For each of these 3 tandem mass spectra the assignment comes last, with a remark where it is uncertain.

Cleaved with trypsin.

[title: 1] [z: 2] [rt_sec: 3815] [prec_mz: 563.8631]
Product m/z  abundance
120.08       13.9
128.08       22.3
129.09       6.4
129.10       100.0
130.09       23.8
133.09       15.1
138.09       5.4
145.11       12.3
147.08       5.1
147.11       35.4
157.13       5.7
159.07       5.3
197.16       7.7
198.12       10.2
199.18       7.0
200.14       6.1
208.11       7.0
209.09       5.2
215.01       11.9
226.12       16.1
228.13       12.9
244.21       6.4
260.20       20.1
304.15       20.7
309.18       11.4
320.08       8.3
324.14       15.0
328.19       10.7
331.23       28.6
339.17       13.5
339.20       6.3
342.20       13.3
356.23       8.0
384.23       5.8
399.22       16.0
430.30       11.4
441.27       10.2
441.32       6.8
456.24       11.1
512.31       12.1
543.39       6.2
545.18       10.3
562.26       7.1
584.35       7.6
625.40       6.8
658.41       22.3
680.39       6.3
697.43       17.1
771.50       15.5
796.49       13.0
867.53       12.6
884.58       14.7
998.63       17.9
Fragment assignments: {"129.10": "y1-H2O+", "130.09": "y1-NH3+", "147.11": "y1+", "260.20": "y2+", "331.23": "y3+", "796.49": "b7+", "867.53": "b8+", "998.63": "y9+"}
Assignment: KLELQLAALK
Conf.: medium

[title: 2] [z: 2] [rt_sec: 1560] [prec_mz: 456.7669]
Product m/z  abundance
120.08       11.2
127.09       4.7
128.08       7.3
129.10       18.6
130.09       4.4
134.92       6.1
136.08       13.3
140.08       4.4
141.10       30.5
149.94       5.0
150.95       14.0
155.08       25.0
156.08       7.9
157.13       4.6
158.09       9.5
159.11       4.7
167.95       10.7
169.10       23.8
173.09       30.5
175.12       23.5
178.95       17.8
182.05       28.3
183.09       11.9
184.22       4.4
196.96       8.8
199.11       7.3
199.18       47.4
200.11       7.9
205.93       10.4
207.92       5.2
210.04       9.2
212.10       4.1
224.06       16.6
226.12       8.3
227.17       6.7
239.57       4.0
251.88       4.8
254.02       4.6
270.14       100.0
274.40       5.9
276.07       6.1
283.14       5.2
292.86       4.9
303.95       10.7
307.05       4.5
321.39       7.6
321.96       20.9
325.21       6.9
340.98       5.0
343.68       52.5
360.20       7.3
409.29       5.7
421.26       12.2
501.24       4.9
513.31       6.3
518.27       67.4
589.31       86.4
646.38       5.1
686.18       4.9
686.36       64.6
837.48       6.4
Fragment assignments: {"158.09": "y1-NH3+", "175.12": "y1+", "199.18": "a2+", "226.12": "int(PAG)", "227.17": "b2+", "343.68": "y7++", "360.20": "y3+", "501.24": "y5-NH3+", "518.27": "y5+", "589.31": "y6+", "686.36": "y7+"}
Assignment: LIPAGTGQR
Conf.: high
Chemical formula: C39H69N13O12
Precursor mass error: +0.4 ppm
Cleavage: one end was not made by the enzyme

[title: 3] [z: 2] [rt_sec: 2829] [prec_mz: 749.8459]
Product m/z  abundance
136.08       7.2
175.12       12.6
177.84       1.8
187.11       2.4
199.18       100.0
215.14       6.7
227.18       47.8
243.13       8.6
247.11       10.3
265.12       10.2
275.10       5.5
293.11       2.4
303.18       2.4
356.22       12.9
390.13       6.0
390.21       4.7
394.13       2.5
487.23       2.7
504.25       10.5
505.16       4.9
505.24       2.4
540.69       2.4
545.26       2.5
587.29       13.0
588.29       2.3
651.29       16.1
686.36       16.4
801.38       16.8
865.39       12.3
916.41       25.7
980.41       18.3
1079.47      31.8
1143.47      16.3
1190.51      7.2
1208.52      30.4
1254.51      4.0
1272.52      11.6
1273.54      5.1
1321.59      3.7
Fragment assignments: {"136.08": "immonium Y", "175.12": "y1+", "199.18": "a2+", "215.14": "int(LE-CO)", "227.18": "b2+", "243.13": "int(LE)", "265.12": "int(EY-CO)", "275.10": "int(EY-H2O)", "293.11": "int(EY)", "303.18": "y2+", "356.22": "b3+", "390.21": "y3+", "394.13": "int(YDN[Deamidated])", "487.23": "y4-NH3+", "504.25": "y4+", "587.29": "y5-CH4SO+", "651.29": "y5+", "686.36": "y6-CH4SO+", "801.38": "y7-CH4SO+", "865.39": "y7+", "916.41": "y8-CH4SO+", "980.41": "y8+", "1079.47": "y9-CH4SO+", "1143.47": "y9+", "1208.52": "y10-CH4SO+", "1254.51": "y10-H2O+", "1272.52": "y10+"}
Assignment: LLEYDN[Deamidated]VM[Oxidation]NSQR
Conf.: fairly high
Chemical formula: C62H99N17O24S
Precursor mass error: +0.2 ppm